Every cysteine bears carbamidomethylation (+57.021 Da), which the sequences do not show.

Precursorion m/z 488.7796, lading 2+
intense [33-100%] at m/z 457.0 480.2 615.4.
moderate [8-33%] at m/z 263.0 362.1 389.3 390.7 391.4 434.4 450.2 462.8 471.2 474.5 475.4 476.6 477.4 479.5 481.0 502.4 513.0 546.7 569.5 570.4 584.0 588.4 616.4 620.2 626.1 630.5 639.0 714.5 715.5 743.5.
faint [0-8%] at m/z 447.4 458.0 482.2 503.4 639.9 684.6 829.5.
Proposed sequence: M(+15.99)DVILLEK (99%)
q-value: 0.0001
Annotated peaks:
* 263.0 = b2
* 362.1 = b3
* 389.3 = y3
* 480.2 = precursor-H2O++
* 502.4 = y4
* 503.4 = y4 M+1
* 588.4 = b5
* 615.4 = y5
* 616.4 = y5 M+1
* 714.5 = y6
* 715.5 = y6 M+1
* 829.5 = y7

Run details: Conditions of this sample: organism: Azotobacter chroococcum; strain: NCIMB 8003; material: cells. Proteins were cut into peptides with trypsin. Fragmentation was carried out by CID, with Orbitrap Fusion as the instrument. MS2 resolution: low (0.5 m/z tolerance).